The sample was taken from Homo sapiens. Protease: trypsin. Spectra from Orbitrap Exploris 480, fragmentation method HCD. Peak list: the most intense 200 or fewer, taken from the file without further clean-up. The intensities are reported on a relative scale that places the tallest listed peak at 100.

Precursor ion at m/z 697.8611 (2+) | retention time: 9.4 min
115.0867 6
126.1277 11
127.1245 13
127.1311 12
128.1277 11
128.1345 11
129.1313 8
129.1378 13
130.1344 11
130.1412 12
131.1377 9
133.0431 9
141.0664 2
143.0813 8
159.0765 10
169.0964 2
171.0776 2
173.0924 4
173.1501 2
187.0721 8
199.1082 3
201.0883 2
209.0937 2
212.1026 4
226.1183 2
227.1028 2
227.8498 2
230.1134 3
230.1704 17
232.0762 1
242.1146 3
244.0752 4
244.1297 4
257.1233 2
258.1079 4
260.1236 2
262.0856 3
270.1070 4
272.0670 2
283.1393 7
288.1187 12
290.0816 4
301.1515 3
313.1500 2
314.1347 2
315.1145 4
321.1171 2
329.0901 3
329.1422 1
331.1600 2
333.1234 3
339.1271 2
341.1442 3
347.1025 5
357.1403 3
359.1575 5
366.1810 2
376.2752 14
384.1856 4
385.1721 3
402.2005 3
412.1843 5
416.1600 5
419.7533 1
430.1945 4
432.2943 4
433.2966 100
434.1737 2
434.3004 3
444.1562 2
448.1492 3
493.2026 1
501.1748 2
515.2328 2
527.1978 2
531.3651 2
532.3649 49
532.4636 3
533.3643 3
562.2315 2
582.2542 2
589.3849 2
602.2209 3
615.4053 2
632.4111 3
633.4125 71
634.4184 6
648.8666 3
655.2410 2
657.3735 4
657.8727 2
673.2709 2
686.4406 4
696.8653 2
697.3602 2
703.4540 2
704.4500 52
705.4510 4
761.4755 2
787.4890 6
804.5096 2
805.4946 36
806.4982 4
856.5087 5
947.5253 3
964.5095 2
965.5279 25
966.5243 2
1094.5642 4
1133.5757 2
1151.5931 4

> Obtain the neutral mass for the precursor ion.
1393.708 Da [(m/z − 1.00728) × 2].

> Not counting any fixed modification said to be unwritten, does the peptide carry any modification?
Yes. Modification(s): carbamidomethylation on C6 and a TMT 6/10/11-plex tag on K12.

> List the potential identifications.
AATGEC[+57.0215]TATVGK[+229.1629]
Conf.: 99%

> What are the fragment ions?
115.0867  a2
126.1277  reporter
127.1245  reporter
127.1311  reporter
128.1277  reporter
128.1345  reporter
129.1313  reporter
129.1378  reporter
130.1344  reporter
130.1412  reporter
131.1377  reporter
133.0431  Imm-C(cam)
141.0664  int(TG-H2O)
143.0813  b2
159.0765  int(TG)
173.0924  int(AT)
187.0721  int(GE)
212.1026  int(ATG-H2O)
226.1183  b3-H2O
230.1134  int(ATG)
230.1704  cleaved tag
244.0752  int(C[+57.0215]T-H2O)
244.1297  b3
262.0856  int(C[+57.0215]T)
270.1070  int(TGE-H2O)
272.0670  int(EC[+57.0215]-H2O)
283.1393  b4-H2O
288.1187  int(TGE)
290.0816  int(EC[+57.0215])
301.1515  b4
315.1145  int(C[+57.0215]TA-H2O)
329.0901  int(GEC[+57.0215]-H2O)
333.1234  int(C[+57.0215]TA)
347.1025  int(GEC[+57.0215])
359.1575  int(ATGE)
376.2752  y1
402.2005  a5
412.1843  b5-H2O
430.1945  b5
433.2966  y2
434.3004  y2 M+1
448.1492  int(TGEC[+57.0215])
532.3649  y3
533.3643  y3 M+1
615.4053  y4-H2O
633.4125  y4
634.4184  y4 M+1
686.4406  y5-H2O
704.4500  y5
705.4510  y5 M+1
787.4890  y6-H2O
805.4946  y6
806.4982  y6 M+1
947.5253  y7-H2O
965.5279  y7
966.5243  y7 M+1
1094.5642  y8
1133.5757  y9-H2O
1151.5931  y9

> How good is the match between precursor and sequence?
The error is +0.2 ppm relative to the theoretical m/z of 697.8610.

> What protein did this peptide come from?
Kininogen-1 (KNG1, P01042), residues 102 to 113.

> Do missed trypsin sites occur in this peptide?
The peptide contains none.

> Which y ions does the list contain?
y1, y2, y3, y4, y5, y6, y7, y8 and y9.